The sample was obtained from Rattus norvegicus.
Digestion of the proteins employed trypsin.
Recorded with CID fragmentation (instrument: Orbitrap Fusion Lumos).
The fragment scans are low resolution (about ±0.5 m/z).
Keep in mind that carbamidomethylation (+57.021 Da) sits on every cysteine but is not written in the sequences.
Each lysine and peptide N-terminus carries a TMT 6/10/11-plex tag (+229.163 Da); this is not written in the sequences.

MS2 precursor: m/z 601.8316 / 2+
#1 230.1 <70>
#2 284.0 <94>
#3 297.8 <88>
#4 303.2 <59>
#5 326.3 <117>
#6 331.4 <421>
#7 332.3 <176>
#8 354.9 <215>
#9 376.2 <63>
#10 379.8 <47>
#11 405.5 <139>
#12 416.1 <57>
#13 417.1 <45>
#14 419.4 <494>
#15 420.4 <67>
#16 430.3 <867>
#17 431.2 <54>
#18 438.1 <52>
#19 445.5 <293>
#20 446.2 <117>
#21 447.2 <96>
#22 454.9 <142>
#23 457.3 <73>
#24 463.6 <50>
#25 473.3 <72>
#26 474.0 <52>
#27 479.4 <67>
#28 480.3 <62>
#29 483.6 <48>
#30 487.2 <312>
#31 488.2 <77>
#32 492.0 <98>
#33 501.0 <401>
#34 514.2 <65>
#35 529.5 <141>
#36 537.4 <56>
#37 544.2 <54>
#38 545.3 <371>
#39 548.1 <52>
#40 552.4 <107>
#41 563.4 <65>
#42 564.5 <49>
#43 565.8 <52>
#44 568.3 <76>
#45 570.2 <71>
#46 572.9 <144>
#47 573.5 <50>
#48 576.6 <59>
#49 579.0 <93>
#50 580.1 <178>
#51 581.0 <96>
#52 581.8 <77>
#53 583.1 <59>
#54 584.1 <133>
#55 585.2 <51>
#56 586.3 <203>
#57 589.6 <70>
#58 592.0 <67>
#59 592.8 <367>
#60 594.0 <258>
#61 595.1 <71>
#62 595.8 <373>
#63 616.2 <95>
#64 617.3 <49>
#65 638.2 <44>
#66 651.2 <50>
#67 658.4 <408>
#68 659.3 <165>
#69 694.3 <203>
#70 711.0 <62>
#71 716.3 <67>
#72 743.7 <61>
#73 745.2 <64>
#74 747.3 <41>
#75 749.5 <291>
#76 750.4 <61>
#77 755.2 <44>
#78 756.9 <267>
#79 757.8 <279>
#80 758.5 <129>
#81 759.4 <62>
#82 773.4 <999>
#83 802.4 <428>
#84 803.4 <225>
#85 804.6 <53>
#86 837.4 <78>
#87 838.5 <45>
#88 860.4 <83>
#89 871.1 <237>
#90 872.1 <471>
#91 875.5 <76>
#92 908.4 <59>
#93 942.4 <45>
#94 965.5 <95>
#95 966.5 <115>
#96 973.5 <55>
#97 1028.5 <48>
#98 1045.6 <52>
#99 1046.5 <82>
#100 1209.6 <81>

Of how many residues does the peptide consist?
Number of residues: 9.

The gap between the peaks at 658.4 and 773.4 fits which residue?
The residue mass of aspartate (D) is 115.0, which matches the gap of 115.0.

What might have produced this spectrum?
{"TVDLDSPAR": "98%"}

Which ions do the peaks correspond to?
658.4 [y(6)], 773.4 [y(7)], 331.4 [b(1)], 860.4 [b(6)], 1028.5 [b(8)], 303.2 [a(1)], 430.3 [y(4) or b(2)], 545.3 [y(5) or b(3)], 592.8 [precursor-H2O(2+)], 659.3 [y(6) 13C]